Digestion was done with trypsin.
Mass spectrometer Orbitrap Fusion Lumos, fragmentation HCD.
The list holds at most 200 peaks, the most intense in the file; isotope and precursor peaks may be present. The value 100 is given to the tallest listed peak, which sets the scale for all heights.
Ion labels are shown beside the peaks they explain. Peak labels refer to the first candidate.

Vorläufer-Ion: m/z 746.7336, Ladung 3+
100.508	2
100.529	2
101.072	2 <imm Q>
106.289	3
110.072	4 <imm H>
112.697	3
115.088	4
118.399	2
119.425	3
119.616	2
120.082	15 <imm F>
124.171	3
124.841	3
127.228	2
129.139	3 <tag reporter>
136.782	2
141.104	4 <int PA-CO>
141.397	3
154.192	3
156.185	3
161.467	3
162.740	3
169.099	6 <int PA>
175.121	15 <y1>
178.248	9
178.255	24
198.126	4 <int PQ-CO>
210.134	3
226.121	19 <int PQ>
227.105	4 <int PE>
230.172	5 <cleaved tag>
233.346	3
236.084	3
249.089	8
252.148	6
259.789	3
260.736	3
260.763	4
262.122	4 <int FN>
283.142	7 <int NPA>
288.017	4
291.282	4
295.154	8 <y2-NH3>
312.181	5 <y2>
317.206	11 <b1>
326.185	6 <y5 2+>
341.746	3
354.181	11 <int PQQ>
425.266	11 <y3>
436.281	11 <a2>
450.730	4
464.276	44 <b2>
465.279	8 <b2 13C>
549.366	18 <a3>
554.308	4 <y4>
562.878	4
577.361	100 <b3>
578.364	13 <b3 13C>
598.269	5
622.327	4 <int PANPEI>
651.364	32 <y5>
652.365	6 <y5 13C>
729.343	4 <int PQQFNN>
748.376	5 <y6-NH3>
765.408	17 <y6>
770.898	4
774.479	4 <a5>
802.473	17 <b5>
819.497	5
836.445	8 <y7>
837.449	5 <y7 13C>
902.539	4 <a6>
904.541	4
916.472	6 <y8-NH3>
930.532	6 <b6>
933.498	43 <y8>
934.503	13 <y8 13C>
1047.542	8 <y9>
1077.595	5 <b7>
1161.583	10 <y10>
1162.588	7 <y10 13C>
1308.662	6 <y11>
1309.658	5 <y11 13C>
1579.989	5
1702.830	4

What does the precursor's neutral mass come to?
Mass (neutral) 2237.179 Da, computed as (m/z − 1.00728) × 3.

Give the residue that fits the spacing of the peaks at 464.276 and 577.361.
Gap: 113.085 | Match: leucine or isoleucine (L/I) | Residue mass: 113.084

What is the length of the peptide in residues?
It contains 17 residues.

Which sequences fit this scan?
(tmt)-SFIPQQFNNPANPEIHR
Probability correct: 99%